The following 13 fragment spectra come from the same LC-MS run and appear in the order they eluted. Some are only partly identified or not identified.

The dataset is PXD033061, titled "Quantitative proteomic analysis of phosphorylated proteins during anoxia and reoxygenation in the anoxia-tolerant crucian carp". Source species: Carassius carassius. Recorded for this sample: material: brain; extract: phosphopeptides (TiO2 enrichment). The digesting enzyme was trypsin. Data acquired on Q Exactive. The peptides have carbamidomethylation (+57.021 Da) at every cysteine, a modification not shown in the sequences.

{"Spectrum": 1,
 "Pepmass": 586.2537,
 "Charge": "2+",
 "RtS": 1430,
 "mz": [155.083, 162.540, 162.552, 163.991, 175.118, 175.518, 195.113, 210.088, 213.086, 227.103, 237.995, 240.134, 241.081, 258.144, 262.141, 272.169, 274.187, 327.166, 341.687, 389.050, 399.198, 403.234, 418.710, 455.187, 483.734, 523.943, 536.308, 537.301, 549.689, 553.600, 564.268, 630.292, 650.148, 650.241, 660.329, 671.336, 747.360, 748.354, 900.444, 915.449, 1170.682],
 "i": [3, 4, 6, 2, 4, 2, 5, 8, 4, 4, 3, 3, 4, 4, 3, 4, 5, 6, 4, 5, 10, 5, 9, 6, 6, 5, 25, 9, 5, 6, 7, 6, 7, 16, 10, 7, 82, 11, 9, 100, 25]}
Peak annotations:
m/z 175.118: y1 +R
m/z 274.187: y2 +V
m/z 660.329: y6
m/z 747.360: y7 +S
m/z 915.449: y9-H3PO4
m/z 327.166: b4-H3PO4
Candidate peptides:
1) ASS[+79.9663]VSGAEEVR (fair, 80%)
2) AS[+79.9663]SVSGAEEVR (speculative, 15%)
Too few site-determining ions to place the modification firmly.

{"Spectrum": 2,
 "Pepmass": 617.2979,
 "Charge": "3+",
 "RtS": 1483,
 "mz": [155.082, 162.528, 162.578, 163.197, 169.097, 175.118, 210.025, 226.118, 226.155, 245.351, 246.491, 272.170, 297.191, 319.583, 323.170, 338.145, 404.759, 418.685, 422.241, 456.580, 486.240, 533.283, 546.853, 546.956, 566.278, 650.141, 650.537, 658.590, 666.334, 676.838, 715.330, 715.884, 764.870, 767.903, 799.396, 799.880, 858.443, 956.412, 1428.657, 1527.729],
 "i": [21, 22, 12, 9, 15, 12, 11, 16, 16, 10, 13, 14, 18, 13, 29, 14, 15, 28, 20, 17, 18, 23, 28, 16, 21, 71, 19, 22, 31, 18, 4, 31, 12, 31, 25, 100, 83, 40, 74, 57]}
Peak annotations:
m/z 956.412: y9
m/z 1428.657: y14
m/z 1527.729: y15 +V
m/z 799.880: y16 2+ +A
m/z 155.082: b2 +PG
m/z 323.170: b4 +PA
m/z 422.241: b5 +V
m/z 676.838: b15 2+
m/z 858.443: y9-H3PO4
m/z 169.097: internal PA
m/z 226.118: internal GPA
Candidate peptides:
1) PGPAVSATNVGASSRSPS[+79.9663]K (tentative, 40%)
2) PGPAVSATNVGASSRS[+79.9663]PSK (speculative, 35%)
3) PGPAVSATNVGASS[+79.9663]RSPSK (speculative, 10%)
4) PGPAVSATNVGAS[+79.9663]SRSPSK (speculative, 5%)
Too few site-determining ions to place the modification firmly.
Protein: Protein transport protein Sec61 subunit beta (LOC113059847, A0A6P6LI42)
Location: 2-20

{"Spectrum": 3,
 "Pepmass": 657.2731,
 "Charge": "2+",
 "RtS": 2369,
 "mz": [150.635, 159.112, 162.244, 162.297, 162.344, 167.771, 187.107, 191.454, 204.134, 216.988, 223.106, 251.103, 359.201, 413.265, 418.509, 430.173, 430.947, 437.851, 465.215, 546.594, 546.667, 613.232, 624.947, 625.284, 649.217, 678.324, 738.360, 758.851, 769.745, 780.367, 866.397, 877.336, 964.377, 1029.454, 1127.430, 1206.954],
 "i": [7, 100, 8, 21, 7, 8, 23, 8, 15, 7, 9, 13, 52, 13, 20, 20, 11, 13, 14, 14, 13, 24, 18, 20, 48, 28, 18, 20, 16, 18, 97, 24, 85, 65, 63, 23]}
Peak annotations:
m/z 359.201: y3 +PSR
m/z 613.232: y5 +SS[+79.9663]
m/z 877.336: y7 +TY
m/z 964.377: y8 +S
m/z 1127.430: y9 +Y
m/z 187.107: b2 +SV
m/z 678.324: y6-H3PO4
m/z 430.173: y7-H2O 2+
m/z 866.397: y8-H3PO4
m/z 1029.454: y9-H3PO4
m/z 159.112: a2
m/z 223.106: internal YS-CO
m/z 251.103: internal YS
Candidate peptides:
1) SVYSTYSS[+79.9663]PSR (fair, 75%)
2) SVYSTYS[+79.9663]SPSR (speculative, 25%)
Too few site-determining ions to place the modification firmly.

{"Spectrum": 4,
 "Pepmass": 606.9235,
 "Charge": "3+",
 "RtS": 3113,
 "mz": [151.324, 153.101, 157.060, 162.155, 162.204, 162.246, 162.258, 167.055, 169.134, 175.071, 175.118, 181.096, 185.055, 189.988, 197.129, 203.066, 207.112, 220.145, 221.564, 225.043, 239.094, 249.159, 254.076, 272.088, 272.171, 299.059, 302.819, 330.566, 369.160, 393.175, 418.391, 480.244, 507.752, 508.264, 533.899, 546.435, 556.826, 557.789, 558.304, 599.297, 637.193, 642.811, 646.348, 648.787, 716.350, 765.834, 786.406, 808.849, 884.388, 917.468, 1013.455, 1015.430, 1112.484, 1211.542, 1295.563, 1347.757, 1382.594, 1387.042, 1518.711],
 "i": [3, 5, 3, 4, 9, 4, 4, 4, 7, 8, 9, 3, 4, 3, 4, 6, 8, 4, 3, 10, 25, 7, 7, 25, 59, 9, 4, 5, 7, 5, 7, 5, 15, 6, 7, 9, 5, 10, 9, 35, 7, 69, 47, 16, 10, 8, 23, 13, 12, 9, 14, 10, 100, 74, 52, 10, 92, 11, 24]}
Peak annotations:
m/z 175.118: y1 +R
m/z 272.171: y2 +P
m/z 1295.563: y12
m/z 1382.594: y13 +S
m/z 808.849: y15 2+ +SF
m/z 203.066: b2 +DS
m/z 599.297: y12-H3PO4 2+
m/z 642.811: y13-H3PO4 2+
m/z 716.350: y14-H3PO4 2+
m/z 1518.711: y15-H3PO4
m/z 185.055: b2-H2O
m/z 272.088: b3-H2O
m/z 175.071: a2
Candidate peptides:
1) DSSFSGSGWGAGQRS[+79.9663]PR (good, 85%)
2) DSSFSGS[+79.9663]GWGAGQRSPR (speculative, 5%)
Too few site-determining ions to place the modification firmly.
Monoisotopic mass: 1817.7482 Da
Protein: A-kinase anchor protein 8-like isoform X2 (akap8l, A0A6P6N1U5)
Location: 168-184

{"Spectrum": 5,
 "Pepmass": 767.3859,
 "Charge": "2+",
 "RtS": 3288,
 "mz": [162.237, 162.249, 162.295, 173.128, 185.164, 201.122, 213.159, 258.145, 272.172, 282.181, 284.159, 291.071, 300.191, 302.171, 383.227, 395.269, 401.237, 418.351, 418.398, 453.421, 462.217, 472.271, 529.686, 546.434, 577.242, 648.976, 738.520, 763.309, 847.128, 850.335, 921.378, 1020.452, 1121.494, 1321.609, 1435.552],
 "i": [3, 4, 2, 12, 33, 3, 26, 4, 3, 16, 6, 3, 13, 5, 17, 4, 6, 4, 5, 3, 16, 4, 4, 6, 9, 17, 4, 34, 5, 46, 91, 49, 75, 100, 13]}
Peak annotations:
m/z 462.217: y4
m/z 577.242: y5 +D
m/z 763.309: y7 +GE
m/z 850.335: y8 +S
m/z 921.378: y9 +A
m/z 1020.452: y10 +V
m/z 1121.494: y11 +T
m/z 1321.609: y13 +SL
m/z 213.159: b2 +IV
m/z 300.191: b3 +S
m/z 258.145: y2-H2O
m/z 282.181: b3-H2O
m/z 395.269: b4-H2O
m/z 185.164: a2
m/z 173.128: internal SL-CO
m/z 201.122: internal SL
m/z 284.159: internal SLT-H2O
m/z 302.171: internal SLT
m/z 401.237: internal VSLT
Candidate peptides:
1) IVSLTVASGEDGEEK (firm, 99%)
Monoisotopic mass: 1532.7570 Da
Protein: Nucleoporin NUP42 (LOC113118496, A0A6P6RE82)
Location: 369-383

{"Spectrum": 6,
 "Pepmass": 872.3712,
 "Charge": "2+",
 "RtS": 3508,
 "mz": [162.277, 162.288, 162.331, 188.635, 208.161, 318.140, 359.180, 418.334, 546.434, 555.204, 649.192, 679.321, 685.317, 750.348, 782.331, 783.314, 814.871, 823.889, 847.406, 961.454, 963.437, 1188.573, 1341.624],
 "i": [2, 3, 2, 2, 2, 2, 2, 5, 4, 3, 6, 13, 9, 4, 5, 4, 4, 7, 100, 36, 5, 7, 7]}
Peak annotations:
m/z 679.321: y6
m/z 750.348: y7 +A
m/z 847.406: y8 +P
m/z 961.454: y9 +N
m/z 1188.573: y11 +NL
m/z 685.317: b7-H3PO4
Candidate peptides:
1) S[+79.9663]VSSDNLNPAGQSMTR (speculative, 35%)
2) SVS[+79.9663]SDNLNPAGQSMTR (speculative, 30%)
3) SVSS[+79.9663]DNLNPAGQSMTR (speculative, 25%)
Too few site-determining ions to place the modification firmly.

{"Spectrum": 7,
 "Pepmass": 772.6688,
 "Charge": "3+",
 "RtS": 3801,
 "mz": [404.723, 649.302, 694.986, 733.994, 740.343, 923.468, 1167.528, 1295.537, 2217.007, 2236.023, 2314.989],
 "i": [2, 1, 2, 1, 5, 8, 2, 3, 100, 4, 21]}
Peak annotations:
m/z 404.723: y7 2+
m/z 923.468: y8 +D
m/z 1167.528: y10 +ED
m/z 1295.537: b11-H3PO4
Candidate peptides:
1) YYGS[+79.9663]REALEEDDRLYGSGR (tentative, 45%)
2) YY[+79.9663]GSREALEEDDRLYGSGR (speculative, 5%)
3) something else (tentative, 50%)
Too few site-determining ions to place the modification firmly.

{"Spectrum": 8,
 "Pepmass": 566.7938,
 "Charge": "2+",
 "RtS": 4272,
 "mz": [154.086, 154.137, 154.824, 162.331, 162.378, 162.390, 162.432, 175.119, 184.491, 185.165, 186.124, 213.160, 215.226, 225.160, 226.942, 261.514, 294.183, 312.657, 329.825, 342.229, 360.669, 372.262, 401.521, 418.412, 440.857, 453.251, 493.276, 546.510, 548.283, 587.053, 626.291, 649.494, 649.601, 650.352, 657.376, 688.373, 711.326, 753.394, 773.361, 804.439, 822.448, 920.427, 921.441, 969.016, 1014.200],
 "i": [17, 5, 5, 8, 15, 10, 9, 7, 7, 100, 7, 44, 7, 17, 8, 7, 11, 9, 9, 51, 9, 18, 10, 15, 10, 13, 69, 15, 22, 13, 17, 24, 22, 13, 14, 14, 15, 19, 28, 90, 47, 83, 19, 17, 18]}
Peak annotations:
m/z 372.262: y3 +PKK
m/z 626.291: y5 +SS[+79.9663]
m/z 773.361: y6 +F
m/z 920.427: y7 +F
m/z 213.160: b2 +VL
m/z 822.448: y7-H3PO4
m/z 185.165: a2
Candidate peptides:
1) VLFFSS[+79.9663]PKK (fair, 75%)
2) VLFFS[+79.9663]SPKK (speculative, 20%)
Too few site-determining ions to place the modification firmly.
Protein: 26S proteasome non-ATPase regulatory subunit 8 (LOC113061778, A0A6P6LT91)
Location: 297-305

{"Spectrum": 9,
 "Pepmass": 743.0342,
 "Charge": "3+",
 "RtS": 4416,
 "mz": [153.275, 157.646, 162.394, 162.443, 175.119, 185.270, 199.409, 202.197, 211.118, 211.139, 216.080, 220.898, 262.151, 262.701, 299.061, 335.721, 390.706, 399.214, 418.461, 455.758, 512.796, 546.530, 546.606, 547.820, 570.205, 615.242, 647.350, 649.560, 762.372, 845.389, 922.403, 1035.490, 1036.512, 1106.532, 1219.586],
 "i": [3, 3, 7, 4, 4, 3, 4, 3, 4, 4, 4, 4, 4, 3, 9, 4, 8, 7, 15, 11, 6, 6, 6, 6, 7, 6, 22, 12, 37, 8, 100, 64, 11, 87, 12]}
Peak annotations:
m/z 175.119: y1 +R
m/z 262.151: y2 +S
m/z 647.350: y6
m/z 762.372: y7 +D
m/z 922.403: y8 +C
m/z 1035.490: y9 +L
m/z 1106.532: y10 +A
m/z 399.214: b7-H3PO4 2+
m/z 455.758: b8-H3PO4 2+
m/z 547.820: b10-H3PO4 2+
Candidate peptides:
1) RVKS[+79.9663]TDQLLALCDGNTLSR (fair, 65%)
2) RVKST[+79.9663]DQLLALCDGNTLSR (speculative, 35%)
Too few site-determining ions to place the modification firmly.
Protein: Protein shisa-7-like (LOC113059925, A0A6P6LII1)
Location: 471-489

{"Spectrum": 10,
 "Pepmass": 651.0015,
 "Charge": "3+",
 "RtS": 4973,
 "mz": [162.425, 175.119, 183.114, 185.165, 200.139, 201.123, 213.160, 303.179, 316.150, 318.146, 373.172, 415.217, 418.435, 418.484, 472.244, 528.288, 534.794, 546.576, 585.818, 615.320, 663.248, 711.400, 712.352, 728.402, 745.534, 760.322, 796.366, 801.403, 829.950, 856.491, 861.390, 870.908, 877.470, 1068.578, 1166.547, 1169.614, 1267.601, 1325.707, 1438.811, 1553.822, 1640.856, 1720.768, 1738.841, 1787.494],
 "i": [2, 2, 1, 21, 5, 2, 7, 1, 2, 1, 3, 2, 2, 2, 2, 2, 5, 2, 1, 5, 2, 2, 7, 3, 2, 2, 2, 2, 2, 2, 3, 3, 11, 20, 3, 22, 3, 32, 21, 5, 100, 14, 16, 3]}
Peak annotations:
m/z 175.119: y1 +R
m/z 303.179: y2 +Q
m/z 1166.547: y10
m/z 1267.601: y11 +T
m/z 712.352: y13 2+ +GV
m/z 1738.841: y16 +SDL
m/z 213.160: b2 +VL
m/z 415.217: b4 +SD
m/z 1325.707: b13
m/z 528.288: y5-H3PO4
m/z 615.320: y6-H3PO4
m/z 728.402: y7-H3PO4
m/z 856.491: y8-H3PO4
m/z 1068.578: y10-H3PO4
m/z 534.794: y10-H3PO4 2+
m/z 1169.614: y11-H3PO4
m/z 1438.811: y14-H3PO4
m/z 1553.822: y15-H3PO4
m/z 1640.856: y16-H3PO4
m/z 877.470: y17-H3PO4 2+
m/z 185.165: a2
m/z 183.114: internal LS-H2O
m/z 201.123: internal LS
m/z 316.150: internal LSD
m/z 373.172: internal SDLG
Candidate peptides:
1) VLSDLGVTPDKLSGS[+79.9663]VQR (fair, 70%)
2) VLSDLGVTPDKLS[+79.9663]GSVQR (speculative, 25%)
Too few site-determining ions to place the modification firmly.

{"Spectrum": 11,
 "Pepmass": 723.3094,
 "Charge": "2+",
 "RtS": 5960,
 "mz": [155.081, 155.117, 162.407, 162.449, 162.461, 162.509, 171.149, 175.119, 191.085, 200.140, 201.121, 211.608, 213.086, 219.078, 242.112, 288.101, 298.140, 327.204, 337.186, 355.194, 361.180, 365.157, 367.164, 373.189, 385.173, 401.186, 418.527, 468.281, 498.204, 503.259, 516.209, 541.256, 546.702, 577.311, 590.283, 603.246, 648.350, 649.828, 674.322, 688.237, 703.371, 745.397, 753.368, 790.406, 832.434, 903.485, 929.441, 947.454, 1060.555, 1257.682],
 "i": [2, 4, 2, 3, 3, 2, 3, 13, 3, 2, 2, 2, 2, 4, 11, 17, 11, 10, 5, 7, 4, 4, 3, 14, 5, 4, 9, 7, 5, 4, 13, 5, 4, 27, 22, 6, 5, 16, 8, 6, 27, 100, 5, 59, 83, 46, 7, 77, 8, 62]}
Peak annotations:
m/z 175.119: y1 +R
m/z 577.311: y5
m/z 648.350: y6 +A
m/z 745.397: y7 +P
m/z 832.434: y8 +S
m/z 947.454: y9 +D
m/z 1060.555: y10 +L
m/z 219.078: b2 +SM
m/z 929.441: y9-H2O
m/z 288.101: b3-H3PO4
m/z 401.186: b4-H3PO4
m/z 516.209: b5-H3PO4
m/z 603.246: b6-H3PO4
m/z 191.085: a2
m/z 674.322: precursor-H3PO4 2+
Candidate peptides:
1) SMS[+79.9663]LDSPAPFSAR (good, 90%)
2) S[+79.9663]MSLDSPAPFSAR (speculative, 5%)
Too few site-determining ions to place the modification firmly.
Monoisotopic mass: 1444.6058 Da

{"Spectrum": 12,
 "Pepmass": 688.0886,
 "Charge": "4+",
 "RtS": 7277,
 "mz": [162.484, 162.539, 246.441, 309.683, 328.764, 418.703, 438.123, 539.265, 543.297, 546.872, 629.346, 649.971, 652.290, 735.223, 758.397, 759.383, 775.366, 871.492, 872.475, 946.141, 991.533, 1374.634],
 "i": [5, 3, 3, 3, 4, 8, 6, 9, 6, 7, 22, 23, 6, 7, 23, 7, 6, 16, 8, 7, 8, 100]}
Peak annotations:
m/z 629.346: y5
m/z 758.397: y6 +E
m/z 871.492: y7 +L
m/z 991.533: y18 2+
Candidate peptides:
1) GSQS[+79.9663]NTLPAKGQETLSAQLEGFLHR (speculative, 20%)
2) GS[+79.9663]QSNTLPAKGQETLSAQLEGFLHR (speculative, 20%)
3) GSQSNT[+79.9663]LPAKGQETLSAQLEGFLHR (speculative, 10%)
4) GSQSNTLPAKGQETLS[+79.9663]AQLEGFLHR (speculative, 5%)
5) something else (tentative, 45%)
Too few site-determining ions to place the modification firmly.

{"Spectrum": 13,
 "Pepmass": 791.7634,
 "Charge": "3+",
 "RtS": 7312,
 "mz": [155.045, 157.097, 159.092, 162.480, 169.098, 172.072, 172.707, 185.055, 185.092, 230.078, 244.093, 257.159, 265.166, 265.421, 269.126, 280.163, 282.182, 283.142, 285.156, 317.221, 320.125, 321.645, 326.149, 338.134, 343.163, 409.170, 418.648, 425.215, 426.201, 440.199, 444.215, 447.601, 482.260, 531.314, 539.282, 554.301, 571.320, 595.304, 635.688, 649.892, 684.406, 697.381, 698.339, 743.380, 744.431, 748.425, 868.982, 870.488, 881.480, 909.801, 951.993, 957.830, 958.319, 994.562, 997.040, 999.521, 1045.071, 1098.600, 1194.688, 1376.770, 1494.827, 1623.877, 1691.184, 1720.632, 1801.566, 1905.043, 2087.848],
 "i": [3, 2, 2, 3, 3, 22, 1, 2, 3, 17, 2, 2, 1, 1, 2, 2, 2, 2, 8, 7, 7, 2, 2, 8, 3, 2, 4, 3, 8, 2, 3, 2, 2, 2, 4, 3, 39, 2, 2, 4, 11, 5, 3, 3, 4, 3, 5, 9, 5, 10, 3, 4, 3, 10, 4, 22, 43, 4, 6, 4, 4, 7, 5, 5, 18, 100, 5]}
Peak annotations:
m/z 317.221: y3 +GIK
m/z 531.314: y5 +VD
m/z 744.431: y7 +NV
m/z 881.480: y8 +H
m/z 994.562: y9 +I
m/z 1194.688: y11 +TV
m/z 1494.827: y14 +AQT
m/z 1623.877: y15 +E
m/z 868.982: y16 2+ +L
m/z 1905.043: y18 +PA
m/z 1045.071: y20 2+ +PS
m/z 172.072: b2 +GN
m/z 285.156: b3 +L
m/z 155.045: b2-NH3
m/z 257.159: a3
m/z 157.097: internal PS-CO
m/z 169.098: internal PA
m/z 185.092: internal PS
m/z 282.182: internal PAL
m/z 482.260: internal PALEA
Candidate peptides:
1) GNLPSPALEAQTTVIHNVVDGIK (firm, 99%)
Monoisotopic mass: 2372.2700 Da